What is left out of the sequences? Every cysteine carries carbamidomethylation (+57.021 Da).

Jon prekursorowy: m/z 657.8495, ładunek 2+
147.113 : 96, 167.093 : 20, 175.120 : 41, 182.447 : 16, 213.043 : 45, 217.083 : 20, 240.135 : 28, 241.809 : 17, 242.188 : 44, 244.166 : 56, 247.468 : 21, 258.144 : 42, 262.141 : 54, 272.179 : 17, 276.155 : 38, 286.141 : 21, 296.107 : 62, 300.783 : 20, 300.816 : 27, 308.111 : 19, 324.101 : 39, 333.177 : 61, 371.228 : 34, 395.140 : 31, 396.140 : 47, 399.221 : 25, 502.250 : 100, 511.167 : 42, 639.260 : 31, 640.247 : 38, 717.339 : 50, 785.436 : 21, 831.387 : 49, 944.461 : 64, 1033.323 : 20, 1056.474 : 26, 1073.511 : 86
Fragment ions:
147.11,y1
242.19,b2
258.14,y2-18
276.16,y2
371.23,b3
502.25,y4
717.34,y7
831.39,y8
944.46,y9
1056.47,y10-17
1073.51,y10
Sequence: LKELNGSAPEEK (very strong, 99%)
Modified residues: none | Molecular formula: C56H95N15O21 | Mass error: +1.3 ppm | Share of listed intensity explained: 43% | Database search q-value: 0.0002 | From protein: Phospholipase A-2-activating protein (Plaa, P54319) | Position in protein: 555-566 | Precursor neutral mass: 1313.684 Da | Order not fixed by the main ion series: L1-K2, G6-A8, P9-E10

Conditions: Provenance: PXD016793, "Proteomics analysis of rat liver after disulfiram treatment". The biological material was derived from Rattus norvegicus. The sample: strain: Sprague-Dawley; material: liver; treatment: disulfiram; dose: 100 mg/kg body weight; medium: standard diet; time: 12 weeks. The digestion used trypsin. Spectra from Q Exactive, fragmentation method HCD.